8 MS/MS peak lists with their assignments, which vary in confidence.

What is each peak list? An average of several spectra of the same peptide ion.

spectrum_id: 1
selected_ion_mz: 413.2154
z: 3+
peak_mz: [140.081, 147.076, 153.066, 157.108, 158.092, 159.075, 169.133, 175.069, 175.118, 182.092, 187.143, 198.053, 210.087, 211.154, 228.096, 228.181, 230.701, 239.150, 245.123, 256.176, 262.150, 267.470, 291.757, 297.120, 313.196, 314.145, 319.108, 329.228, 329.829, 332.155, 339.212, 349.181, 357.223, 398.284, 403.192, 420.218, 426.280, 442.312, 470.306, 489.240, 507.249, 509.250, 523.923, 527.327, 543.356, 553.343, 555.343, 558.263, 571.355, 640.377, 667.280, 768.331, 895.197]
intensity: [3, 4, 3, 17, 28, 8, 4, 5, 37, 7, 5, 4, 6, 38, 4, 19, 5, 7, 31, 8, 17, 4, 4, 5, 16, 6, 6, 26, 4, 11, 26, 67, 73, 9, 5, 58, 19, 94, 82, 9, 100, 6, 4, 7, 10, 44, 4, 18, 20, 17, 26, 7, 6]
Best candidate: RVTITC[+57.0215]SASSR
Assignment confidence: very high, 99%
Lower-ranked matches: none
PTMs: carbamidomethylation on C6
Peak assignments:
  147.076 SS-CO internal
  157.108 y1-H2O
  158.092 y1-NH3
  159.075 SA internal
  175.069 SS internal
  175.118 y1
  228.181 a2
  239.150 b2-NH3
  245.123 y2-NH3
  256.176 b2
  262.150 y2
  319.108 C[+57.0215]SA internal
  329.228 a3
  332.155 y3-NH3
  339.212 b3-H2O
  349.181 y3
  357.223 b3
  403.192 y4-NH3
  420.218 y4
  442.312 a4
  470.306 b4
  489.240 y5-H2O
  507.249 y5
  543.356 a5
  553.343 b5-H2O
  571.355 b5
  667.280 y6
  768.331 y7

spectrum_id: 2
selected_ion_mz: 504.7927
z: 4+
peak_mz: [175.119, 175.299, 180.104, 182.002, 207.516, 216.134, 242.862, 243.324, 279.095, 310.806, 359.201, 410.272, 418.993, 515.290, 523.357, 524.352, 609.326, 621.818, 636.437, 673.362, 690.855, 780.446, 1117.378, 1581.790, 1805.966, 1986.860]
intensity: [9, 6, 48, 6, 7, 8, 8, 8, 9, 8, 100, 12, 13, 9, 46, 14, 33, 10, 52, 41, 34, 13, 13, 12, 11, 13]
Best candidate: APKLLIYDTSKLASGVPSR
Assignment confidence: high, 90%
Lower-ranked matches: none
PTMs: none
Peak assignments:
  175.119 y1
  180.104 y3++
  216.134 SK internal
  279.095 YD internal
  359.201 y3
  410.272 b4
  515.290 y5
  523.357 b5
  524.352 b5 isotope
  609.326 y12++
  636.437 b6
  673.362 y7
  690.855 y13++

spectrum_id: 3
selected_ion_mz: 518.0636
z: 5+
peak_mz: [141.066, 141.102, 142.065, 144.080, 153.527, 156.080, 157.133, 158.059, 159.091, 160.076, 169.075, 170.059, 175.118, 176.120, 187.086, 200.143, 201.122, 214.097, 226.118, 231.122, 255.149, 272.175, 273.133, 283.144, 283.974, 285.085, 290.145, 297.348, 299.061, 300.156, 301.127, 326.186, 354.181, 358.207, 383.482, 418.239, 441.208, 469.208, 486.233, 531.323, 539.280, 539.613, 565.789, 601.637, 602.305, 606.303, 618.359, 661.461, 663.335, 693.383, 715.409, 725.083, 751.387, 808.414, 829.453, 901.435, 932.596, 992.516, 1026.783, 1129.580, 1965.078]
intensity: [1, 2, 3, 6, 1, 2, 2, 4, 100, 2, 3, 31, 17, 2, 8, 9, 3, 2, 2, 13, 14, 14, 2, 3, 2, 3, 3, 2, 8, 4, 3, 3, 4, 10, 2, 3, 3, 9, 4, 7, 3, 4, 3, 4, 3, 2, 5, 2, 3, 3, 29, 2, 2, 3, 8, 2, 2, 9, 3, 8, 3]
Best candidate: WLADIWWDDKKHYNPSLKDR
Assignment confidence: very high, 99%
Lower-ranked matches: none
PTMs: none
Peak assignments:
  159.091 immonium W
  175.118 y1
  176.120 y1 isotope
  201.122 SL internal
  272.175 a2
  273.133 HY-CO internal
  290.145 y2
  300.156 LAD internal
  301.127 HY internal
  358.207 y6++
  418.239 y3
  486.233 b4
  531.323 y4
  539.280 y13+++
  539.613 y13+++ isotope
  618.359 y5
  663.335 y15+++
  693.383 y11++
  715.409 y6
  808.414 y13++
  829.453 y7
  992.516 y8
  1129.580 y9

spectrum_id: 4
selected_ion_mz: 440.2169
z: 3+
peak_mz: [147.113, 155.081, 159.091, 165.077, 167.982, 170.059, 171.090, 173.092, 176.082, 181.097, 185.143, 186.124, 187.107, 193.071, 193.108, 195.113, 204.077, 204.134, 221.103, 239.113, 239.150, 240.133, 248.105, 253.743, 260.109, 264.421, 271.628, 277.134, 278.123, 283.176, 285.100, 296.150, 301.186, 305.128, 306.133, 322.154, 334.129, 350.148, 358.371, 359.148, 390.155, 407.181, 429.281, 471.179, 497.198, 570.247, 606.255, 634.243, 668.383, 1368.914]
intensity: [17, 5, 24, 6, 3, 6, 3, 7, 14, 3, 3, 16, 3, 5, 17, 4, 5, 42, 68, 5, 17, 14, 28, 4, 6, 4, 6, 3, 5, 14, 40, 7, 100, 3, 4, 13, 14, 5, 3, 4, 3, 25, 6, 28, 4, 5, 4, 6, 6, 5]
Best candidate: M[+15.9949]HWYQQKPGK
Assignment confidence: high, 85%
Lower-ranked matches: MH[+15.9949]WYQQKPGK - very low, 15%
The fragments leave the site open.
PTMs: oxidation on M1
Peak assignments (best match):
  147.113 y1
  155.081 PG internal
  159.091 immonium W
  186.124 y2-H2O
  187.107 y2-NH3
  204.134 y2
  221.103 b2-CH4SO
  283.176 y3-H2O
  285.100 b2
  301.186 y3
  322.154 WY-CO internal
  350.148 WY internal
  407.181 b3-CH4SO
  429.281 y4
  471.179 b3
  570.247 b4-CH4SO
  606.255 a4
  634.243 b4

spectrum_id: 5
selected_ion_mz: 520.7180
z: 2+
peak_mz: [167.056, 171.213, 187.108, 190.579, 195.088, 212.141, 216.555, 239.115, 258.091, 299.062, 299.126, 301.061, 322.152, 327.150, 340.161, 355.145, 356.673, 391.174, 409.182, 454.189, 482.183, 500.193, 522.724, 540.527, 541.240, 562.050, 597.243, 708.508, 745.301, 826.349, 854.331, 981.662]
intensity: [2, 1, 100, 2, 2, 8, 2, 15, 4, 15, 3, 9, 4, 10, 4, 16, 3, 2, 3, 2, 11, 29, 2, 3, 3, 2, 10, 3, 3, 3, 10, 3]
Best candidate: THTC[+57.0215]PPC[+57.0215]PA
Assignment confidence: very high, 99%
Lower-ranked matches: none
PTMs: carbamidomethylation on C4 and carbamidomethylation on C7
Peak assignments:
  187.108 y2
  239.115 b2
  258.091 C[+57.0215]P internal
  299.126 b5++
  322.152 b3-H2O
  340.161 b3
  355.145 C[+57.0215]PP internal
  482.183 b4-H2O
  500.193 b4
  541.240 y5
  597.243 b5
  854.331 b7

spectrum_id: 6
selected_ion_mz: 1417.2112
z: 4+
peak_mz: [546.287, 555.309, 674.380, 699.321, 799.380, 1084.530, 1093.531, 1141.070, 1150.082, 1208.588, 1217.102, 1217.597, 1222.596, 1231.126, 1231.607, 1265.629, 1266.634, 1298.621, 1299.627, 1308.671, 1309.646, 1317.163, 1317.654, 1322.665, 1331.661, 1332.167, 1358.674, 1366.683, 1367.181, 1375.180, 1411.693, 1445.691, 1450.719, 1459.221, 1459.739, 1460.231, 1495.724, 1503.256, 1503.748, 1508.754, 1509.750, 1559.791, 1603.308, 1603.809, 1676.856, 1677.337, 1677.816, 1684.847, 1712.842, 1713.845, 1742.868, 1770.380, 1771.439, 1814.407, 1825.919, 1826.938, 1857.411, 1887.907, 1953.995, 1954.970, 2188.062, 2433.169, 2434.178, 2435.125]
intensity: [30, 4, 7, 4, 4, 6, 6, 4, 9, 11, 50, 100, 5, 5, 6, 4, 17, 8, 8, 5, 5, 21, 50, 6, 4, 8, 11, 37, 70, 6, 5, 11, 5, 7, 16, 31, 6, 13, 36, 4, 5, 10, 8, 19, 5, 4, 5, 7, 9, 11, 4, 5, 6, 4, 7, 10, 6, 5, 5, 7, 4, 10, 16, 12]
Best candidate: SWNSGALTSGVHTFPAVLQSSGLYSLSSVVTVPSSSLGTQTYIC[+57.0215]NVNHKPSNTK
Assignment confidence: high, 90%
Lower-ranked matches: none
PTMs: carbamidomethylation on C44
Peak assignments:
  546.287 y5
  674.380 y6
  699.321 b7-NH3
  799.380 b8-H2O
  1084.530 b22-NH3++
  1141.070 b23-NH3++
  1208.588 y22-NH3++
  1217.102 y22++
  1217.597 y22++ isotope
  1222.596 b24-NH3++
  1231.126 b24++
  1231.607 b24++ isotope
  1265.629 b25-H2O++
  1266.634 y23++
  1298.621 b13
  1299.627 b13 isotope
  1308.671 y24-NH3++
  1317.163 y24++
  1317.654 y24++ isotope
  1322.665 b26-NH3++
  1366.683 y25++
  1367.181 y25++ isotope
  1411.693 y12
  1445.691 b14
  1450.719 y27-H2O++
  1459.221 b29-NH3++
  1459.739 y27++
  1460.231 y27++ isotope
  1503.256 y28++
  1503.748 y28++ isotope
  1508.754 b30-NH3++
  1559.791 y29++
  1603.308 y30++
  1603.809 y30++ isotope
  1684.847 y31++
  1712.842 b17
  1713.845 b17 isotope
  1825.919 b18
  1826.938 b18 isotope
  1887.907 y16-NH3
  1953.995 b19
  1954.970 b19 isotope
  2433.169 y22
  2434.178 y22 isotope

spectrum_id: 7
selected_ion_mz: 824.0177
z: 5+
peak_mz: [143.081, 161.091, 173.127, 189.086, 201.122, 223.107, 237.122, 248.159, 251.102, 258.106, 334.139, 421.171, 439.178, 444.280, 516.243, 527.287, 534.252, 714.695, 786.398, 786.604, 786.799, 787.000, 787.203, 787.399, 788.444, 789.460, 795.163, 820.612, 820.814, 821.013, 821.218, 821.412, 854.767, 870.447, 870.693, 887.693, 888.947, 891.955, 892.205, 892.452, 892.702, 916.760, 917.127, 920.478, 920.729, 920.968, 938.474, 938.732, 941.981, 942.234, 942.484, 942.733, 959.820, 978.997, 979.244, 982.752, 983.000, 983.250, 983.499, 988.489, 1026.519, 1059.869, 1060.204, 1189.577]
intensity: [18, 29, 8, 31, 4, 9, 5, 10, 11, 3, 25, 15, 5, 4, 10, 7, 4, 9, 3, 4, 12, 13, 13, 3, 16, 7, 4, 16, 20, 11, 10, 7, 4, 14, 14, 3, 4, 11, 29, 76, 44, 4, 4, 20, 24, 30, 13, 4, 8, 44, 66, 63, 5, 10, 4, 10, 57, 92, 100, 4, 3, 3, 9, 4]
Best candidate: STYSLSSTLTLSKADYEKHKVYAC[+57.0215]EVTHQGLSSPVTK
Assignment confidence: high, 90%
Lower-ranked matches: none
PTMs: carbamidomethylation on C24
Peak assignments:
  161.091 a2
  189.086 b2
  248.159 y2
  334.139 b3-H2O
  421.171 b4-H2O
  439.178 b4
  444.280 y4
  527.287 y10++
  534.252 b5-H2O
  786.398 y35^5
  786.604 y35^5 isotope
  786.799 y35^5 2nd isotope
  787.000 y35^5 3rd isotope
  788.444 y8
  789.460 y8 isotope
  820.612 parent-NH3^5
  820.814 parent-NH3^5 isotope
  821.013 parent-NH3^5 2nd isotope
  821.218 parent-NH3^5 3rd isotope
  888.947 y16++
  938.474 y17++
  988.489 b18++

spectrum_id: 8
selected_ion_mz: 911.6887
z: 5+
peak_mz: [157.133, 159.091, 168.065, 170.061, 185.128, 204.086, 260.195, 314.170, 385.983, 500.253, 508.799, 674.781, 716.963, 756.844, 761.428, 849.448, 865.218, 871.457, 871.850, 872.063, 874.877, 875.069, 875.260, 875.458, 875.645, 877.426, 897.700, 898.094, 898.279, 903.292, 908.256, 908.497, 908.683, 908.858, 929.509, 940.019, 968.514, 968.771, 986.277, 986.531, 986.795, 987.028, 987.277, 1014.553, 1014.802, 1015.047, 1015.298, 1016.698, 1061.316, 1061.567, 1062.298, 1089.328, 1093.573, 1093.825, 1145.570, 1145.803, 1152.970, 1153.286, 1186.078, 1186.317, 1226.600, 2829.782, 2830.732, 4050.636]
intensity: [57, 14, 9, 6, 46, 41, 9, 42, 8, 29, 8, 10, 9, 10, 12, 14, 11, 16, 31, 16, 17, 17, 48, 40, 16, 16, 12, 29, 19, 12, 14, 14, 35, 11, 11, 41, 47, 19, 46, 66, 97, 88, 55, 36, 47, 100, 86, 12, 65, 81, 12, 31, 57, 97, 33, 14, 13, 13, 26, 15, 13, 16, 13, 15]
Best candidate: ALEWLADIWWDDKKHYNPSLKDRLTISKDTSKNQVVLK
Assignment confidence: low, 60%
Lower-ranked matches: none
Peak assignments:
  157.133 a2
  159.091 immonium W
  185.128 b2
  260.195 y2
  314.170 b3
  500.253 b4
  508.799 y9++
  877.426 b14-NH3++
  908.256 parent-NH3^5
  1152.970 y29+++
  1153.286 y29+++ isotope

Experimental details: Fragmentation mode: HCD.